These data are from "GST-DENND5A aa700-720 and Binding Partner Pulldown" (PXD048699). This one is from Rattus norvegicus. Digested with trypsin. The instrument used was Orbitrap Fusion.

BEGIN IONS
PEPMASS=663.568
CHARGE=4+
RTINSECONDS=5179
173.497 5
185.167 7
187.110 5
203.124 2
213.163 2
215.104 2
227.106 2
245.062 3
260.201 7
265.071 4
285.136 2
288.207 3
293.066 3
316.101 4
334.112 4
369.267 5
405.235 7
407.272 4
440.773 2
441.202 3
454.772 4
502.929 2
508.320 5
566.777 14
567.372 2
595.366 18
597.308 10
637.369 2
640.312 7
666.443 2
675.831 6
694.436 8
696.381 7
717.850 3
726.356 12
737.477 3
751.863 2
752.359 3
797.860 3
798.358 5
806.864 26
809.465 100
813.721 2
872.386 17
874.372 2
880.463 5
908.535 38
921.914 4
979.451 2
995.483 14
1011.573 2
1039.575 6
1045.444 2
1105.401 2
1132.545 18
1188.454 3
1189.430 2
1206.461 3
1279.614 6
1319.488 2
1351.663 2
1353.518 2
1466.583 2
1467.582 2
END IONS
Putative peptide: LVRPEVDVMC[+58.0055]TAFHDNEETFLK - 0.99
Modified residues: carboxymethylation on C10; Theoretical neutral mass: 2650.2407 Da; Intensity explained: 85%; Bonds covered: 17 of 21; Taxon: Homo sapiens
What each peak is: 185.17 a2, 187.11 int VD-28, 213.16 b2, 215.10 int VD, 227.11 int PE, 260.20 y2, 265.07 int MC[+58.0055]-28, 293.07 int MC[+58.0055], 316.10 int C[+58.0055]TA-18, 334.11 int C[+58.0055]TA, 369.27 b3, 405.24 b7^2, 407.27 y3, 441.20 int PEVD, 454.77 b8^2, 508.32 y4, 566.78 y9^2, 567.37 a5, 595.37 b5, 637.37 y5, 640.31 y10^2, 666.44 a6, 675.83 y11^2, 694.44 b6, 726.36 y12^2, 751.86 b13-17^2, 752.36 b13-17^2 iso1, 797.86 y13-18^2, 798.36 y13-17^2, 806.86 y13^2, 809.47 b7, 813.72 y20^3, 872.39 y14^2, 880.46 y7, 908.54 b8, 921.91 y15^2, 995.48 y8, 1039.58 b9, 1132.55 y9, 1279.61 y10